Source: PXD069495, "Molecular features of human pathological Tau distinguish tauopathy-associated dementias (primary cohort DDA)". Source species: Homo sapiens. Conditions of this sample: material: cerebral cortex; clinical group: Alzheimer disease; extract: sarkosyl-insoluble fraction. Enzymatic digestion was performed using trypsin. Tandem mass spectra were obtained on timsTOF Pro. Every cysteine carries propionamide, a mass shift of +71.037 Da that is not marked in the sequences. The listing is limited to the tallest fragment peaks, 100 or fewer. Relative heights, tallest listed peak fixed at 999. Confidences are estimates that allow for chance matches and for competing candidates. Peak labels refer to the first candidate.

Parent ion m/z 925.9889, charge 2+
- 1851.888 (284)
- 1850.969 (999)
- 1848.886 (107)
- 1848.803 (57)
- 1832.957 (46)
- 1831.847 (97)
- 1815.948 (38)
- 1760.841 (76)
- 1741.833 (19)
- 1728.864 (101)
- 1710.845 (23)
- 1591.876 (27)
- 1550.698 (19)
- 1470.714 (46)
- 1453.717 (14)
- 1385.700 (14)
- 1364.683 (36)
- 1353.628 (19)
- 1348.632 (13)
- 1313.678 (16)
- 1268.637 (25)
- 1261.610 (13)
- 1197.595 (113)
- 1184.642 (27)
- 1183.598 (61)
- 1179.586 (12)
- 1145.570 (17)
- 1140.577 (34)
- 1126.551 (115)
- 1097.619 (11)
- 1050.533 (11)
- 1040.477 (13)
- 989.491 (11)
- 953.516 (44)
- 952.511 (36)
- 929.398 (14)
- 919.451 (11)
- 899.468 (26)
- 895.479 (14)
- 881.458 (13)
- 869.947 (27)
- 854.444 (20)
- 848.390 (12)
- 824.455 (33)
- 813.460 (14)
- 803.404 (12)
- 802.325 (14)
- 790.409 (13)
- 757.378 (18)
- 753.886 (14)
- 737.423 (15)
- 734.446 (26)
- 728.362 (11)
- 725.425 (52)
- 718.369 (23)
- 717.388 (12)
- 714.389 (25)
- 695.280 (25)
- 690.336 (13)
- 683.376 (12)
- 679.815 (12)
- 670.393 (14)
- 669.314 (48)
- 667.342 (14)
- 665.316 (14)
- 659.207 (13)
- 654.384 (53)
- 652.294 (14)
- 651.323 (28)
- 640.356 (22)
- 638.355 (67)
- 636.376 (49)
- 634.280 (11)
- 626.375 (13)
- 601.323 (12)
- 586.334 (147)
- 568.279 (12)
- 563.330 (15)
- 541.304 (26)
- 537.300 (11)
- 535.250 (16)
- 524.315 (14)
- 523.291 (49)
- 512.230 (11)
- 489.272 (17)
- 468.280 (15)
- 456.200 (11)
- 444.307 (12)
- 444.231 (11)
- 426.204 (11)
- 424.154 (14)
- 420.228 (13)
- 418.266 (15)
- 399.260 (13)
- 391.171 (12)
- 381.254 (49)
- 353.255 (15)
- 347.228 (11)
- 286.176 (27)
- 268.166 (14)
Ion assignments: y(3) 347.228; y(4) 418.266; y(6) 638.355; y(7) 737.423; y(8) 824.455; y(9) 895.479; y(10) 952.511; y(11) 1126.551; y(12) 1197.595; y(15) 1470.714; b(4) 381.254; b(5) 468.280; b(7) 654.384; b(8) 725.425; b(9) 899.468; y(5)-H2O 563.330; y(12)-H2O 1179.586; y(15)-NH3 1453.717; b(6)-H2O 537.300; b(7)-H2O 636.376; b(9)-H2O 881.458; a(4) 353.255; p 1850.969
Best hit: LPAVSSVACGASVGYAVTK - 99%
PTMs: only the fixed ones | Calculated monoisotopic mass: 1849.9608 Da | Precursor error: +1.3 ppm | Backbone bonds with an ion: 11 of 18 | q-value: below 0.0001 | Source protein: Regulator of chromosome condensation (RCC1, P18754) | Neutral mass: 1849.963 Da | Order taken from the database: L1-V4, S6-V7, G14-Y15, V17-K19